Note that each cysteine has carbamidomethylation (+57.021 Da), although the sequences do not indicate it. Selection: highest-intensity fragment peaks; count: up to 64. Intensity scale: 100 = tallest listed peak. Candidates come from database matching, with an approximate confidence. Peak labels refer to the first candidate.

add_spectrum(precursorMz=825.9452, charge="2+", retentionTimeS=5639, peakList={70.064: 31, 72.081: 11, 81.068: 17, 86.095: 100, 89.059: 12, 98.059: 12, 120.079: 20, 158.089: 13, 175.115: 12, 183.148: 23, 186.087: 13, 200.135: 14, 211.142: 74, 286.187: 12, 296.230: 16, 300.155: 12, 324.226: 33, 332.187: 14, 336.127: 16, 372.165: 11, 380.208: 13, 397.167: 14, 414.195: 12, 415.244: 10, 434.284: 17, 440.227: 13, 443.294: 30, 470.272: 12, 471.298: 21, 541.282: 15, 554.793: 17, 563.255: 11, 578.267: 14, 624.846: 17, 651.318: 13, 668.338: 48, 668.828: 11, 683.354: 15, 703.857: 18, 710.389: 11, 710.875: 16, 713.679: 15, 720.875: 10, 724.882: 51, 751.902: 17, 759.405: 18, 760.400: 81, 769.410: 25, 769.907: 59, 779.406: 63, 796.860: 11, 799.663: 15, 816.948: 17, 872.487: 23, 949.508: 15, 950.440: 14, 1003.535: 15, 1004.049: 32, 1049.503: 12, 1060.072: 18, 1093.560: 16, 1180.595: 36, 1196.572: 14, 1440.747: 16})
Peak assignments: 70.064 = imm(P), 86.095 = imm(L/I), 120.079 = imm(F), 183.148 = a2, 211.142 = b2, 296.230 = a3, 300.155 = internal DLA, 324.226 = b3, 414.195 = internal NDLA, 471.298 = b4, 668.338 = b13^2+, 720.875 = y14^2+, 724.882 = b14^2+, 759.405 = b8, 760.400 = b15^2+, 769.410 = y15^2+, 779.406 = y7, 816.948 = parent-H2O^2+, 872.487 = b9, 949.508 = y9, 1093.560 = y11, 1180.595 = y12, 1440.747 = y14
Interpretation: LPIFSGSGLPHNDLAL (high, 99%)
Modified residues: none; Calculated monoisotopic mass: 1649.8777 Da; Error: -1.1 ppm; Intensity explained: 54%; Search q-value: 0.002; Source protein: A-type ATP synthase subunit B (atpB, I3R1D2); Residues: 145-160; Taxon: Haloferax mediterranei; Measured neutral mass: 1649.876 Da; Residues the ladder does not order: G6-S7, P10-D13

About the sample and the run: The sample was prepared from Haloferax mediterranei ATCC 33500. Sample conditions: strain: R-4 (ATCC 33500); material: membrane fraction (detergent micelles); genotype: wild type; treatment: anaerobic with 50 mM nitrate (denitrifying); time: 6 days anaerobic incubation; medium: 20% salt water with 0.5% yeast extract; extract: Triton X-100 solubilised membrane proteins; method: reversed-phase peptide LC, positive ESI QTOF, Auto MS/MS. For digestion, trypsin was used. Acquired with CID fragmentation.